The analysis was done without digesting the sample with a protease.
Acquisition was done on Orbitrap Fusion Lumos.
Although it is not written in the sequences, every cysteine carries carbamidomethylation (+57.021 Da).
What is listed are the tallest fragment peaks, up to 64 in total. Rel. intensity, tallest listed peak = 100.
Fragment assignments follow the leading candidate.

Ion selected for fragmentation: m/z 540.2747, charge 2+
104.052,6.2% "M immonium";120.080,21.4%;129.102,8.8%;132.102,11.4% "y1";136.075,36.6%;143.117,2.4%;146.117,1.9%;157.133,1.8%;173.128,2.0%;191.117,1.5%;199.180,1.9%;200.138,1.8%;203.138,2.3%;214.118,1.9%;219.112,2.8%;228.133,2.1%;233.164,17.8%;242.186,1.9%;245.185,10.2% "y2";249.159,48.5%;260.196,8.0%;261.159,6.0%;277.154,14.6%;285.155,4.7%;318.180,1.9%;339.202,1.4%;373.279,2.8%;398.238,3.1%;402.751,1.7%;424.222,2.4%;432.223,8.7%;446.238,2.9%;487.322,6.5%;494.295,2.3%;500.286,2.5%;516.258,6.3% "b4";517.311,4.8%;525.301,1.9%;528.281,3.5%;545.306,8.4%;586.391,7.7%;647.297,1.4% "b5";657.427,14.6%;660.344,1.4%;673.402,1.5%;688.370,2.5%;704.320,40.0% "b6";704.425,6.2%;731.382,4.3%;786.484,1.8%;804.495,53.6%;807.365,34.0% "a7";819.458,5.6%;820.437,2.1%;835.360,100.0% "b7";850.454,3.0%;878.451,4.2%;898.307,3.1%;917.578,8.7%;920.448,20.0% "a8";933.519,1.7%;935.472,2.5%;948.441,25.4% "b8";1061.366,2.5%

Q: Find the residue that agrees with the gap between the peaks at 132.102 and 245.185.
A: They sit 113.083 apart, and that matches leucine or isoleucine (L/I) (residue mass 113.084).

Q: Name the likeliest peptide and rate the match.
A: RLMDMGMLL
Match confidence: almost certain, 98%
Also possible: none

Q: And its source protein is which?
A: Arf-GAP with Rho-GAP domain, ANK repeat and PH domain-containing protein 1 (ARAP1, Q96P48, Homo sapiens), residues 45 to 53.

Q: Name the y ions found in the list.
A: y1 and y2.